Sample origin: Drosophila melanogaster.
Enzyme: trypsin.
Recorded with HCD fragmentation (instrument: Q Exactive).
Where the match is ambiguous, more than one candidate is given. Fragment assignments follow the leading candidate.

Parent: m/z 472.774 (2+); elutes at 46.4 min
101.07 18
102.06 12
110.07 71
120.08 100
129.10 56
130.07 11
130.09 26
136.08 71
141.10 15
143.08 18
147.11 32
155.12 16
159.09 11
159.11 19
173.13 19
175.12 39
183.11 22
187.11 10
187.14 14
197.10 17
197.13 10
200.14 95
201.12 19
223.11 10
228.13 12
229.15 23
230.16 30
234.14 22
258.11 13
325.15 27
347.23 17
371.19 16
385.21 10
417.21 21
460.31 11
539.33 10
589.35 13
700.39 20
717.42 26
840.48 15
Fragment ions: 147.11: y(1); 234.14: y(2); 347.23: y(3); 460.31: y(4); 717.42: y(6); 228.13: b(2); 129.10: y(1)-18; 130.09: y(1)-17; 700.39: y(6)-17; 200.14: a(2); 371.19: int IQE; 101.07: imm Q; 102.06: imm E
Sequence: NIQEILSK
Match probability: 0.99
Elemental formula: C41H73N11O14
Calculated mass: 943.5338 Da
Explained intensity: 36%
Bonds covered: 5 of 7
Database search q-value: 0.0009
Measured neutral mass: 943.533 Da
Order not fixed by the main ion series: N1-I2, Q3-E4